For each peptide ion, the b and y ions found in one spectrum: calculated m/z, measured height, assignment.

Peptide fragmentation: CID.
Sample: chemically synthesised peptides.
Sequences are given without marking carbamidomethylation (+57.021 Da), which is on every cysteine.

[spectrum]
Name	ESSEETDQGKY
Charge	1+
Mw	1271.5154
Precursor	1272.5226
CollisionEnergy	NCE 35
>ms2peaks
367.198|1% <y3>
433.157|5% <b4>
495.256|94% <y4>
562.199|15% <b5>
610.283|30% <y5>
663.247|9% <b6>
711.331|57% <y6>
778.274|31% <b7>
840.373|56% <y7>
906.332|40% <b8>
963.354|41% <b9>
969.416|24% <y8>
1056.448|73% <y9>
1091.449|100% <b10>
1143.480|57% <y10>

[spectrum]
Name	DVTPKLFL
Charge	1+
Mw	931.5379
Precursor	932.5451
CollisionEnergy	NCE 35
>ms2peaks
520.349|4% <y4>
541.298|7% <b5>
617.402|100% <y5>
654.382|63% <b6>
718.450|13% <y6>
801.451|54% <b7>
817.518|19% <y7>

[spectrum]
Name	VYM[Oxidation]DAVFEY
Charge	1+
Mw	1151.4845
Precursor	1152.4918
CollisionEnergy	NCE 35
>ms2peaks
410.174|2% <b3>
525.201|6% <b4>
557.261|1% <y4>
596.238|18% <b5>
695.307|57% <b6>
743.325|7% <y6>
842.375|44% <b7>
890.360|4% <y7>
971.418|100% <b8>

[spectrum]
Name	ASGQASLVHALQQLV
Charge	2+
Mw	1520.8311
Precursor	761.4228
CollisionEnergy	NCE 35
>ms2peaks
344.156|1% <b4>
359.229|2% <y3>
487.287|2% <y4>
582.312|5% <b12++>
615.310|2% <b7>
646.341|69% <b13++>
653.878|4% <y12++>
671.409|2% <y6>
682.388|1% <y13++>
702.883|100% <b14++>
714.378|3% <b8>
725.904|1% <y14++>
808.468|5% <y7>
851.437|2% <b9>
907.536|4% <y8>
922.474|2% <b10>
1020.620|2% <y9>
1035.558|12% <b11>
1107.652|3% <y10>
1163.617|13% <b12>
1178.689|2% <y11>
1291.675|3% <b13>

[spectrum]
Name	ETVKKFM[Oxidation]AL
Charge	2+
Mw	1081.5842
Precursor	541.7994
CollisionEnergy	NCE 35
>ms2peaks
426.754|80% <y7++>
458.261|40% <b4>
476.252|100% <b8++>
477.278|100% <y8++>
497.243|20% <y4>
625.338|60% <y5>
753.433|60% <y6>
852.501|40% <y7>

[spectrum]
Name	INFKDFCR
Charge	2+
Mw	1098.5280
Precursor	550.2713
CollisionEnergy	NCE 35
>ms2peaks
175.119|3% <y1>
228.134|26% <b2>
335.150|4% <y2>
363.174|5% <y5++>
375.203|14% <b3>
436.708|61% <y6++>
463.215|2% <b7++>
482.218|46% <y3>
493.729|100% <y7++>
503.298|4% <b4>
597.245|80% <y4>
618.325|20% <b5>
725.340|54% <y5>
765.393|2% <b6>
872.408|66% <y6>
925.424|3% <b7>
986.451|3% <y7>

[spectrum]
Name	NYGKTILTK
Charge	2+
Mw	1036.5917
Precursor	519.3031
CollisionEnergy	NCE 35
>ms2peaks
147.113|2% <y1>
248.160|24% <y2>
288.192|2% <y5++>
352.239|4% <y6++>
361.245|29% <y3>
380.750|9% <y7++>
446.250|3% <b8++>
462.282|100% <y8++>
463.230|49% <b4>
474.329|18% <y4>
564.278|10% <b5>
575.376|62% <y5>
677.362|18% <b6>
703.471|1% <y6>
760.493|4% <y7>
790.446|31% <b7>
891.493|19% <b8>
923.556|4% <y8>

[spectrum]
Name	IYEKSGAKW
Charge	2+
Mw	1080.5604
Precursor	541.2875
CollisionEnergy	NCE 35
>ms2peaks
205.097|25% <y1>
277.155|45% <b2>
333.192|10% <y2>
338.692|1% <y6++>
403.214|11% <y7++>
404.229|4% <y3>
406.197|14% <b3>
439.243|22% <b8++>
461.251|11% <y4>
484.745|72% <y8++>
534.292|4% <b4>
548.283|17% <y5>
621.324|7% <b5>
676.378|38% <y6>
678.346|5% <b6>
749.383|28% <b7>
805.420|100% <y7>
877.478|69% <b8>
968.484|22% <y8>

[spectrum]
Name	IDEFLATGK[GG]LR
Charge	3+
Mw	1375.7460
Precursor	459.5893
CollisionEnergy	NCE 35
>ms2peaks
175.119|10% <y1>
229.118|40% <b2>
265.674|10% <y3++>
288.203|16% <y2>
294.185|34% <y4++>
358.161|11% <b3>
380.227|19% <y6++>
436.769|14% <y7++>
505.229|13% <b4>
510.303|25% <y8++>
530.341|21% <y3>
545.282|6% <b9++>
574.825|100% <y9++>
587.362|57% <y4>
601.824|15% <b10++>
618.313|13% <b5>
632.338|85% <y10++>
688.410|26% <y5>
689.350|21% <b6>
759.447|8% <y6>
790.398|1% <b7>
847.420|2% <b8>
872.531|3% <y7>